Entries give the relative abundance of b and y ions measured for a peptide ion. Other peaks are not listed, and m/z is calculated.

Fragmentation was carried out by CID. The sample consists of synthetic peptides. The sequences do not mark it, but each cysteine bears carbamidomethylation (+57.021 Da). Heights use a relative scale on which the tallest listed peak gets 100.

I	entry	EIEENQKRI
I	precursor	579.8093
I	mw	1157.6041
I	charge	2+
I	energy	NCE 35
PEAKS
514.2620 = 100 [b8++]
458.7460 = 48 [y7++]
515.2880 = 28 [y8++]
658.3995 = 24 [y5]
787.4421 = 24 [y6]
916.4847 = 24 [y7]
288.2030 = 16 [y2]
394.2247 = 16 [y6++]
416.2980 = 16 [y3]
544.3566 = 16 [y4]
329.7034 = 8 [y5++]
243.1339 = 4 [b2]

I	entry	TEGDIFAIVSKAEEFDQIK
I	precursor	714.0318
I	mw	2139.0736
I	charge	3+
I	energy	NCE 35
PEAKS
955.4989 = 100 [y17++]
812.9327 = 22 [y14++]
869.4747 = 8 [y15++]
739.3985 = 7 [y13++]
231.0975 = 5 [b2]
926.9882 = 5 [y16++]
647.3379 = 4 [y11++]
516.2300 = 3 [b5]
597.8037 = 3 [y10++]
703.8799 = 3 [y12++]
1020.0202 = 3 [y18++]
403.1460 = 2 [b4]
554.2877 = 2 [y9++]
650.3508 = 2 [y5]
779.3934 = 2 [y6]
908.4360 = 2 [y7]
946.4880 = 2 [b9]
979.4731 = 2 [y8]
681.3510 = 1 [b13++]
847.4196 = 1 [b8]

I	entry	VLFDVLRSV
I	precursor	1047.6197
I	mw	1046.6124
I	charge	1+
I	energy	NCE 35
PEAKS
573.3719 = 100 [y5]
948.5513 = 90 [y8]
843.5087 = 41 [b7]
574.3235 = 18 [b5]
474.3035 = 17 [y4]
930.5407 = 16 [b8]
475.2551 = 13 [b4]
688.3988 = 7 [y6]
687.4076 = 6 [b6]
835.4672 = 4 [y7]
361.2194 = 3 [y3]

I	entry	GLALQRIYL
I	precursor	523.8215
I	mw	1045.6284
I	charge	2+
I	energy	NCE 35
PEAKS
752.4777 = 100 [b7]
458.2742 = 90 [b8++]
295.1652 = 58 [y2]
692.4090 = 40 [y5]
495.3108 = 27 [y8++]
915.5411 = 21 [b8]
438.7687 = 16 [y7++]
564.3504 = 16 [y4]
805.4930 = 16 [y6]
242.1499 = 13 [b3]
876.5302 = 13 [y7]
376.7425 = 8 [b7++]
639.3937 = 8 [b6]
355.2340 = 7 [b4]
483.2926 = 7 [b5]
408.2493 = 6 [y3]
171.1128 = 5 [b2]
403.2502 = 5 [y6++]
320.2005 = 1 [b6++]

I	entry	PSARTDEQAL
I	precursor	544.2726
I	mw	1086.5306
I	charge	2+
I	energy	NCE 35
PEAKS
478.7253 = 100 [b9++]
443.2067 = 33 [b8++]
885.4061 = 18 [b8]
628.3049 = 10 [b6]
757.3475 = 10 [b7]
203.1390 = 6 [y2]
314.6561 = 6 [b6++]
513.2780 = 6 [b5]
412.2303 = 5 [b4]
495.7462 = 5 [y9++]
956.4432 = 5 [b9]
379.1774 = 4 [b7++]
460.2402 = 3 [y4]
903.4531 = 3 [y8]
990.4850 = 3 [y9]
185.0921 = 2 [b2]
331.1976 = 2 [y3]
452.2302 = 2 [y8++]

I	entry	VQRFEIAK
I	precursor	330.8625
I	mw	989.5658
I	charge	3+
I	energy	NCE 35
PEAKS
446.2560 = 100 [y7++]
382.2267 = 38 [y6++]
228.1343 = 4 [b2]
147.1128 = 3 [y1]
218.1499 = 2 [y2]
387.2189 = 2 [b6++]
460.2766 = 2 [y4]
266.1555 = 1 [b4++]

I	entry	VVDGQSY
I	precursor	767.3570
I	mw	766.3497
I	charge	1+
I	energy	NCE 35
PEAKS
586.2831 = 100 [b6]
499.2511 = 79 [b5]
569.2202 = 67 [y5]
454.1932 = 21 [y4]
371.1925 = 13 [b4]
397.1718 = 9 [y3]
314.1711 = 8 [b3]
269.1132 = 3 [y2]
668.2886 = 3 [y6]

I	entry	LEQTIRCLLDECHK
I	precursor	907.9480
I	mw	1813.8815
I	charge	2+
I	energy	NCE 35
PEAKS
1242.6511 = 100 [b10]
573.2449 = 38 [y4]
834.8953 = 27 [b13++]
1371.6937 = 23 [b11]
786.8847 = 22 [y12++]
1531.7244 = 20 [b12]
1127.6241 = 19 [b9]
1014.5401 = 9 [b8]
444.2024 = 8 [y3]
688.2719 = 8 [y5]
741.4254 = 8 [b6]
801.3560 = 7 [y6]
537.7390 = 6 [y8++]
851.4060 = 5 [y13++]
722.8554 = 4 [y11++]
284.1717 = 3 [y2]
672.3315 = 3 [y10++]
686.3505 = 3 [b11++]
1074.4707 = 3 [y8]
1230.5718 = 3 [y9]
1668.7832 = 3 [b13]
371.1925 = 2 [b3]
564.3157 = 2 [b9++]
585.3243 = 2 [b5]
621.8292 = 2 [b10++]
766.3658 = 2 [b12++]
1343.6559 = 2 [y10]
1444.7035 = 2 [y11]
472.2402 = 1 [b4]

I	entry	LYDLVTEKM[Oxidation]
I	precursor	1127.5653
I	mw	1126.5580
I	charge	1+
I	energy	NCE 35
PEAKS
834.4244 = 100 [b7]
524.2385 = 73 [y4]
604.3341 = 70 [b5]
736.3909 = 57 [y6]
962.5193 = 43 [b8]
392.1816 = 36 [b3]
705.3818 = 24 [b6]
851.4179 = 21 [y7]
623.3069 = 18 [y5]
505.2657 = 16 [b4]
423.1908 = 15 [y3]
1014.4812 = 3 [y8]

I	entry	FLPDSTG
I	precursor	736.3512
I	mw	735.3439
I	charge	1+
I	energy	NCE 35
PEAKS
476.1987 = 100 [y5]
661.3192 = 12 [b6]
560.2715 = 7 [b5]
261.1598 = 2 [b2]
473.2395 = 1 [b4]
589.2828 = 1 [y6]

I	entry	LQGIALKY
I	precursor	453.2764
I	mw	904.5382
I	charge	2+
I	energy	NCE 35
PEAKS
664.4028 = 100 [y6]
242.1499 = 38 [b2]
724.4716 = 28 [b7]
182.0812 = 21 [y1]
310.1761 = 19 [y2]
494.2973 = 19 [y4]
596.3766 = 19 [b6]
362.7394 = 7 [b7++]
396.7343 = 7 [y7++]
412.2554 = 7 [b4]
423.2602 = 7 [y3]
299.1714 = 6 [b3]
483.2926 = 5 [b5]
607.3813 = 4 [y5]
792.4614 = 4 [y7]

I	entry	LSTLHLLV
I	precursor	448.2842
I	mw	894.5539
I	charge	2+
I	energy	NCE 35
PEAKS
778.4822 = 100 [b7]
389.7447 = 74 [b7++]
695.4450 = 54 [y6]
665.3981 = 24 [b6]
201.1234 = 20 [b2]
782.4771 = 15 [y7]
552.3140 = 12 [b5]
231.1703 = 8 [y2]
481.3133 = 7 [y4]
594.3973 = 7 [y5]
344.2544 = 5 [y3]
348.2262 = 5 [y6++]
333.2027 = 4 [b6++]
391.7422 = 2 [y7++]
302.1711 = 1 [b3]
415.2551 = 1 [b4]